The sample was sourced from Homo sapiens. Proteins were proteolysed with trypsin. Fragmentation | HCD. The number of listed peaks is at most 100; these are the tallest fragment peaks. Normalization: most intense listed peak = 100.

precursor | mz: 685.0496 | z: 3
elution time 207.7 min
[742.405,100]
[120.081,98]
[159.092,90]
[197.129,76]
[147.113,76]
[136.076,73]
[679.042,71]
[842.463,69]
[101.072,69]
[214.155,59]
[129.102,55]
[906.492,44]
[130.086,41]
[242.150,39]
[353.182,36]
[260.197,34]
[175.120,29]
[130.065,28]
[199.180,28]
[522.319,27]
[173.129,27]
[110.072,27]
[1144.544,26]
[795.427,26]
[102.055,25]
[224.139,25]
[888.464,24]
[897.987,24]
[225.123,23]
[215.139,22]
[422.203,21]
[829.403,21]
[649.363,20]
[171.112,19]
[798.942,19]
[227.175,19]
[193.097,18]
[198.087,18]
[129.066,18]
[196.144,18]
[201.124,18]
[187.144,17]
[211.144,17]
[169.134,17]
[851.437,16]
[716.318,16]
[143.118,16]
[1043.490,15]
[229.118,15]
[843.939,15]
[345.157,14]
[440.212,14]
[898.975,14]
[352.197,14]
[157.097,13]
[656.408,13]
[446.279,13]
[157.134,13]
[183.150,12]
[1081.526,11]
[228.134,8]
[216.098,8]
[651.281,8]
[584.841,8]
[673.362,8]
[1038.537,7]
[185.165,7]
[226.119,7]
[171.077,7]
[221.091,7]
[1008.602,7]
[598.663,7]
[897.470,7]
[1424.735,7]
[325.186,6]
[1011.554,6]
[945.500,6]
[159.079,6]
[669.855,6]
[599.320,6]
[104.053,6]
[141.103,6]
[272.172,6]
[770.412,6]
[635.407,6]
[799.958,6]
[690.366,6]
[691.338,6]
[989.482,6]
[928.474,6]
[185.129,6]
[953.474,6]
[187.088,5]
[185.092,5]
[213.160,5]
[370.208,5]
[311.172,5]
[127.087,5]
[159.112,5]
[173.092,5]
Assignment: QLQSIWEQERVPLWIK
Conf.: 99%
Mods: none | Monoisotopic mass: 2052.1156 Da | Precursor mass error: +5.5 ppm | Intensity explained: 58% | Bond coverage: 10 of 15 | Species: Homo sapiens | Neutral mass: 2052.127 Da
Assignments:
147.113 y1
260.197 y2
446.279 y3
656.408 y5
584.841 y9++
649.363 y10++
742.405 y11++
798.942 y12++
842.463 y13++
906.492 y14++
242.150 b2
370.208 b3
897.470 b14++
129.102 y1-H2O
130.086 y1-NH3
897.987 y14-NH3++
224.139 b2-H2O
225.123 b2-NH3
352.197 b3-H2O
353.182 b3-NH3
440.212 b4-NH3
795.427 b13-H2O++
888.464 b14-H2O++
945.500 b15-NH3++
101.072 a1
214.155 a2
679.042 parent-H2O+++
169.134 internal-VP-CO
173.129 internal-SI-CO
183.150 internal-PL-CO
197.129 internal-VP
198.087 internal-QS-H2O
201.124 internal-SI
211.144 internal-PL
216.098 internal-QS
102.055 imm E
159.092 imm W